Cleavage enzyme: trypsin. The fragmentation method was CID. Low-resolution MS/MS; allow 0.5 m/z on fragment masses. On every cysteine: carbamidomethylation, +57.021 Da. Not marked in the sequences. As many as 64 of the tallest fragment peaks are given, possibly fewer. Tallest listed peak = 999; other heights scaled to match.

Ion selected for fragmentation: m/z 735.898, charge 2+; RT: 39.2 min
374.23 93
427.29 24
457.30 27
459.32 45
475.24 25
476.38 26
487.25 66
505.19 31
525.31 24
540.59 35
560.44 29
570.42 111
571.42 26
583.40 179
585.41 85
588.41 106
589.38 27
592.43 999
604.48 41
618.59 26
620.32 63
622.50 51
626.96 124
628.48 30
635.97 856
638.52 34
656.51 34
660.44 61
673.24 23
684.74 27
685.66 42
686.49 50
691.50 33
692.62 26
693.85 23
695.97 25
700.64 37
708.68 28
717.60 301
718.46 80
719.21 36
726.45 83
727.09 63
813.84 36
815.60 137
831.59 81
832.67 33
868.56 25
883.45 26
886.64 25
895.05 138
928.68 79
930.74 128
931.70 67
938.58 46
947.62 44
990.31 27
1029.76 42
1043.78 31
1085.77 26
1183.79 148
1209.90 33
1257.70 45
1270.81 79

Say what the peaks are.
* 585.41 = y5
* 686.49 = y6 +T
* 815.60 = y7 +E
* 928.68 = y8 +I
* 1029.76 = y9 +T
* 1183.79 = y11 +PG
* 592.43 = y11^2
* 1270.81 = y12 +S
* 635.97 = y12^2
* 656.51 = b7
* 886.64 = b9 +ET
* 1209.90 = b12 +PLI
* 583.40 = y11-H2O^2
* 626.96 = y12-H2O^2
* 525.31 = b6-H2O
* 638.52 = b7-H2O
* 868.56 = b9-H2O
* 628.48 = a7

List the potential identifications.
#1 SISPGTIETPLIDK [0.90]

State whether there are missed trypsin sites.
Missed sites: 0.

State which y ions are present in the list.
y5, y6, y7, y8, y9, y11 and y12.

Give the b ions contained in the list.
b7, b9 and b12.

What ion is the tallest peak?
You are looking at y11^2 at m/z 592.43, which corresponds to the last 11 residues (PGTIETPLIDK), charge 2+.